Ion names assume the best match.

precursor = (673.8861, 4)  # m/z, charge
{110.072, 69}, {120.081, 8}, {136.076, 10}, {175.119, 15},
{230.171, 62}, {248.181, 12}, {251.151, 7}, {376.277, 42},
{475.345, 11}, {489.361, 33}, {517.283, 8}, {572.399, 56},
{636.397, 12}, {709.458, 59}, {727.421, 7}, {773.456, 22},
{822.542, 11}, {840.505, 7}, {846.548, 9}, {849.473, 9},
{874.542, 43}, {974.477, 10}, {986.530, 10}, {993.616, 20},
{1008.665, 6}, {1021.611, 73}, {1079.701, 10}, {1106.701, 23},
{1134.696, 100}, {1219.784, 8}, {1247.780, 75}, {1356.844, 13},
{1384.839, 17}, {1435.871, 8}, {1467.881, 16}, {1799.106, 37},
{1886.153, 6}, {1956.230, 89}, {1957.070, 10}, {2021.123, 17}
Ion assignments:
- immonium F, 120.081
- intact tag, 230.171
- y1, 376.277
- b3, 517.283
- b7, 974.477
- y4, 1008.665
- y5, 1079.701
- y8, 1435.871
Rank 1: [TMT6plex]-TGESQNQLAVDQIAFQK[TMT6plex]K[TMT6plex] 90%
Theoretical neutral mass: 2691.5164 Da | Share of listed intensity explained: 15% | Backbone bonds with an ion: 6 of 17 | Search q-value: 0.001 | Observed mass: 2691.515 Da | Residues the ladder does not order: T1-E3, S4-Q7, L8-V10, D11-I13, F15-K17

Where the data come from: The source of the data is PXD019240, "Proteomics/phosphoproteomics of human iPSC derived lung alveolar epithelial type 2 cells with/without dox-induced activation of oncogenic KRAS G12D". Sample from Homo sapiens. Conditions of this sample: strain: iPSC line with NKX2-1 GFP and SFTPC tdTomato reporters; material: iPSC-derived alveolar epithelial type 2 cells; genotype: doxycycline-inducible KRAS G12D in AAVS1; extract: whole proteome; tmt mix: doxycycline vs vehicle. Digestion was done with trypsin. The instrument was Q Exactive HF-X. Note that fragments of known charge are reported as if singly charged.